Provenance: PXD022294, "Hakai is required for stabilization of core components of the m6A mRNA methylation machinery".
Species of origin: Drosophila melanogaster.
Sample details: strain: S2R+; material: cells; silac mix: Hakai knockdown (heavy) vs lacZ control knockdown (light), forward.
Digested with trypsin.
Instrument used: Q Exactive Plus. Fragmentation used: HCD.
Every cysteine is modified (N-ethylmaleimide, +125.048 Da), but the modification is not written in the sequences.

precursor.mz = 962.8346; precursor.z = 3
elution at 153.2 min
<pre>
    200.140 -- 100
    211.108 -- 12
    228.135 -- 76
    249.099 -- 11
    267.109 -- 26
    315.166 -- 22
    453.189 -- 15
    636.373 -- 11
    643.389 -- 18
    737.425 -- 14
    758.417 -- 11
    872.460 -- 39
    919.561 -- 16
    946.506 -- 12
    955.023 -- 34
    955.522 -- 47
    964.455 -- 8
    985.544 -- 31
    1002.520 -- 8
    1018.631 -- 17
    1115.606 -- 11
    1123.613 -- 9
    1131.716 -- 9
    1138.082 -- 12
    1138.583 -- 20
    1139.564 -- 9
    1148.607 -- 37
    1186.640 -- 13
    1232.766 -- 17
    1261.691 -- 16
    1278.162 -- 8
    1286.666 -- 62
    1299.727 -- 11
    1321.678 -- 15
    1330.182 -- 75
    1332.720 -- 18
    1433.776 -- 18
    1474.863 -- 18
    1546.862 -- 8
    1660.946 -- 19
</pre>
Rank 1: NISPSLWEFEHLTALYLNDNQLLR
Certainty: 0.99
Modified residues: none
Molecular formula: C132H200N34O39
Precursor error: +3.7 ppm
Share of listed intensity explained: 68%
Cleavages seen: 12 of 23
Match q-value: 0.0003
Protein: poly(A)-specific ribonuclease (twin, Q8IMX1)
Residues: 65-88
Precursor neutral mass: 2885.482 Da
Order taken from the database: N1-I2, P4-L6, W7-H11, N20-R24
Peaks accounted for:
a2	200.14
b2-NH3	211.11
b2	228.14
int. EH-H2O	249.10
int. EH	267.11
b3	315.17
y5	643.39
y6	758.42
y7	872.46
y8	985.54
y18++	1138.08
y18++ 13C	1138.58
y9	1148.61
y10	1261.69
y21-NH3++	1278.16
y21++	1286.67
y22-NH3++	1321.68
y22++	1330.18
y11	1332.72
y12	1433.78
y13	1546.86